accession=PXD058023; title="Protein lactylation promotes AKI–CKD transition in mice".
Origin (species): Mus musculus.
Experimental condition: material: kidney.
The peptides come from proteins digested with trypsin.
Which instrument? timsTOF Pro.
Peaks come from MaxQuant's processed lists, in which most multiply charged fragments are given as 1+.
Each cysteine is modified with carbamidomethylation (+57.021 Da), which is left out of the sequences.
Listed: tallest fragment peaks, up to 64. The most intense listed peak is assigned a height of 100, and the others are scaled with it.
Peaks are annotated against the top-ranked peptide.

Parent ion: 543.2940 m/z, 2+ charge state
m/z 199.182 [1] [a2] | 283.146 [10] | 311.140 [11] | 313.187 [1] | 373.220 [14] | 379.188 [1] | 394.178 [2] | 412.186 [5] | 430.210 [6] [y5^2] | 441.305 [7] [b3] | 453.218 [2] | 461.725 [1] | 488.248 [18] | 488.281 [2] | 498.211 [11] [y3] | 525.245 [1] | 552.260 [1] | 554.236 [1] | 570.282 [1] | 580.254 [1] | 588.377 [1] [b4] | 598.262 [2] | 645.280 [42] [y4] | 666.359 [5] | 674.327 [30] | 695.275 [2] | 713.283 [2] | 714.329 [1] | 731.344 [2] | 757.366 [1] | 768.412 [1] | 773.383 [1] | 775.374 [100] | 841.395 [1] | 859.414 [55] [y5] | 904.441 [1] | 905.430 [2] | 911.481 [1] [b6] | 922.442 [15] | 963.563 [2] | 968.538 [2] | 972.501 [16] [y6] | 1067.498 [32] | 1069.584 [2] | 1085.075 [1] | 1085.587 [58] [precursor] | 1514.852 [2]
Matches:
- LLK[hydroxyisobutyryl]FYCR | 90%
Mods: hydroxyisobutyrylation on K3; Calculated monoisotopic mass: 1084.5739 Da; Bond coverage: 5 of 6; Observed mass: 1084.573 Da; Residues the ladder does not order: Y5-C6